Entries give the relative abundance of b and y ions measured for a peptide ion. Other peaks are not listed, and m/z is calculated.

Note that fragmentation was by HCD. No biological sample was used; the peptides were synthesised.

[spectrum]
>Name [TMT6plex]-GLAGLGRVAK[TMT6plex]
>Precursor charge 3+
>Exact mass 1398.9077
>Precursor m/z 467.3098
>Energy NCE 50
mass/charge, int, ion
287.192, 56, b1
376.276, 34, y1
400.276, 65, b2
427.774, 6, b7^2+
447.313, 53, y2
465.308, 1, y7^2+
471.313, 60, b3
500.827, 2, y8^2+
528.334, 100, b4
546.381, 20, y3
557.369, 1, y9^2+
641.418, 16, b5
698.440, 14, b6

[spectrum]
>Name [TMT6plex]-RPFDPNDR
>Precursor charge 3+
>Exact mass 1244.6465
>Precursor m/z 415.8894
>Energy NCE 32
mass/charge, int, ion
175.119, 34, y1
193.639, 3, b1^2+
251.124, 5, y4^2+
290.146, 1, y2
315.700, 3, b3^2+
373.213, 100, b4^2+
386.271, 1, b1
404.189, 4, y3
421.740, 2, b5^2+
478.761, 6, b6^2+
501.242, 68, y4
536.275, 17, b7^2+
616.269, 3, y5
630.393, 1, b3
745.419, 1, b4
860.390, 2, y7

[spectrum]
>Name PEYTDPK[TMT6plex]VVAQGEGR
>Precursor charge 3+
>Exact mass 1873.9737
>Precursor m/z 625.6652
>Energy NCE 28
mass/charge, int, ion
227.103, 50, b2
606.241, 25, b5
617.300, 25, y6
635.377, 100, y10^2+
692.891, 12, y11^2+
743.415, 12, y12^2+
824.946, 25, y13^2+
889.468, 12, y14^2+

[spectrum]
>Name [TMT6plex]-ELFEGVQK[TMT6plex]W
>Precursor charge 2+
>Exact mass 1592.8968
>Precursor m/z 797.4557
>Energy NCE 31
mass/charge, int, ion
359.213, 75, b1
472.297, 57, b2
562.355, 37, y2
618.353, 3, y8^2+
619.365, 43, b3
690.414, 46, y3
695.411, 100, b8^2+
748.408, 66, b4
789.482, 26, y4
805.429, 42, b5
846.503, 79, y5
904.498, 45, b6
975.546, 40, y6
1032.556, 35, b7
1122.615, 53, y7
1235.699, 55, y8

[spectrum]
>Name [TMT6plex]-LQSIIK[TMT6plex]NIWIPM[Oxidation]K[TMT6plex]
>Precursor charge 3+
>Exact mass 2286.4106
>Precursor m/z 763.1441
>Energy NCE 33
mass/charge, int, ion
310.686, 13, y3^2+
343.254, 16, b1
376.276, 13, y1
471.313, 8, b2
558.345, 5, b3
571.389, 18, b6^2+
620.364, 74, y3
628.411, 37, b7^2+
684.953, 82, b8^2+
733.448, 16, y4
752.460, 5, y8^2+
777.992, 95, b9^2+
784.513, 8, b5
809.002, 3, y9^2+
834.534, 100, b10^2+
865.544, 3, y10^2+
909.060, 3, y11^2+
919.527, 11, y5
973.089, 5, y12^2+

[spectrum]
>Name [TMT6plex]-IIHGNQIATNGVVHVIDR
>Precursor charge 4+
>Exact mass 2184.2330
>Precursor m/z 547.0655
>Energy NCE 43
mass/charge, int, ion
175.119, 51, y1
290.146, 7, y2
297.202, 38, b3^2+
320.182, 29, y5^2+
325.713, 22, b4^2+
343.254, 49, b1
369.716, 4, y6^2+
382.734, 59, b5^2+
403.230, 36, y3
446.764, 100, b6^2+
447.761, 9, y8^2+
456.338, 82, b2
502.298, 49, y4
503.306, 35, b7^2+
538.824, 14, b8^2+
589.348, 2, b9^2+
590.825, 2, y11^2+
593.397, 18, b3
639.357, 54, y5
646.370, 2, b10^2+
650.419, 7, b4
674.880, 13, b11^2+
738.426, 36, y6
764.462, 13, b5
837.494, 4, y7
892.520, 7, b6
894.516, 14, y8
1005.604, 3, b7
1008.559, 7, y9
1109.606, 3, y10
1180.643, 5, y11

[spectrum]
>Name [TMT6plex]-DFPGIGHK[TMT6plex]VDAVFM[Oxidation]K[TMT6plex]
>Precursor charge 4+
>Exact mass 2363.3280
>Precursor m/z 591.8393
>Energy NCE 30
mass/charge, int, ion
262.159, 4, y2^2+
335.693, 25, y3^2+
345.197, 4, b1
376.276, 23, y1
385.228, 3, y4^2+
437.592, 37, b8^3+
470.615, 22, b9^3+
471.284, 7, y8^3+
477.256, 12, b7^2+
478.260, 2, y6^2+
492.266, 6, b2
508.957, 86, b10^3+
516.971, 9, y9^3+
523.311, 35, y2
532.636, 100, b11^3+
535.978, 7, y10^3+
565.659, 98, b12^3+
573.672, 2, y11^3+
614.682, 26, b13^3+
625.031, 1, y13^3+
646.340, 18, b4
655.885, 3, b8^2+
663.694, 5, b14^3+
670.380, 36, y3
674.053, 2, y14^3+
706.423, 11, y8^2+
759.424, 7, b5
762.932, 8, b10^2+
769.448, 5, y4
774.952, 3, y9^2+
798.451, 10, b11^2+
803.463, 7, y10^2+
816.445, 10, b6
840.485, 7, y5
847.985, 16, b12^2+
921.519, 2, b13^2+
955.512, 4, y6
1054.580, 3, y7

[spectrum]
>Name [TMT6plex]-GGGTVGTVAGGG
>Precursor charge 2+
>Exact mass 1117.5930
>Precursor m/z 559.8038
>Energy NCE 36
mass/charge, int, ion
133.061, 25, y2
190.082, 20, y3
261.119, 17, y4
401.235, 2, b3
502.282, 42, b4
601.351, 39, b5
658.372, 43, b6
759.420, 100, b7
858.488, 22, b8
929.525, 7, b9